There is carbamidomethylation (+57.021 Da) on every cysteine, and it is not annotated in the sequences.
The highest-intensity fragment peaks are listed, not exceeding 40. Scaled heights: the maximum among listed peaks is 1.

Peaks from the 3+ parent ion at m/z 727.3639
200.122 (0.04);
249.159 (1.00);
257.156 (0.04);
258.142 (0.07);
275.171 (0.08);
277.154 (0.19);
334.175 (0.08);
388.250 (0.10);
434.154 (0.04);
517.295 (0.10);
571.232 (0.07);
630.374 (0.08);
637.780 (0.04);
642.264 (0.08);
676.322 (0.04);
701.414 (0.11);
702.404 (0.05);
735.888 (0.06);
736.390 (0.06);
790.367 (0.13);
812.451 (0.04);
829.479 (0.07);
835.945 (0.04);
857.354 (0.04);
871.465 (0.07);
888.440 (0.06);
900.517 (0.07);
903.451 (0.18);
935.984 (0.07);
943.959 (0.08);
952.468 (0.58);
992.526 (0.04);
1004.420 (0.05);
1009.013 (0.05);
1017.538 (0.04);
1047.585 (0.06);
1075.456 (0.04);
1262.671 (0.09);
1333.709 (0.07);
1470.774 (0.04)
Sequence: YIGASSMHASQFAQALELQK
ID confidence: 0.99
Mods: none
Elemental formula: C96H150N26O30S
Calculated mass: 2179.0732 Da
Matched intensity: 74%
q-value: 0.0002
Observed mass: 2179.070 Da
Order taken from the database: S5-M7, S10-Q11, Q19-K20
Fragment assignments:
200.122 (0.04) none;
249.159 (1.00) a2;
257.156 (0.04) none;
258.142 (0.07) y2-NH3;
275.171 (0.08) y2;
277.154 (0.19) b2;
334.175 (0.08) b3;
388.250 (0.10) y3;
434.154 (0.04) none;
517.295 (0.10) y4;
571.232 (0.07) none;
630.374 (0.08) y5;
637.780 (0.04) none;
642.264 (0.08) none;
676.322 (0.04) none;
701.414 (0.11) y6;
702.404 (0.05) none;
735.888 (0.06) y13++;
736.390 (0.06) y13++ M+1;
790.367 (0.13) none;
812.451 (0.04) y7-NH3;
829.479 (0.07) y7;
835.945 (0.04) none;
857.354 (0.04) none;
871.465 (0.07) none;
888.440 (0.06) y16++;
900.517 (0.07) y8;
903.451 (0.18) none;
935.984 (0.07) none;
943.959 (0.08) y18-NH3++;
952.468 (0.58) y18++;
992.526 (0.04) none;
1004.420 (0.05) none;
1009.013 (0.05) y19++;
1017.538 (0.04) none;
1047.585 (0.06) y9;
1075.456 (0.04) none;
1262.671 (0.09) y11;
1333.709 (0.07) y12;
1470.774 (0.04) y13

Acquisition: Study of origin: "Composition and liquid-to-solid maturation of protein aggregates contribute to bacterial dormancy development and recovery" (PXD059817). The sample originates from Escherichia coli. The sample: material: cells; extract: insoluble protein aggregates (detergent-washed pellet). For digestion, trypsin was used. Data acquired on Q Exactive HF.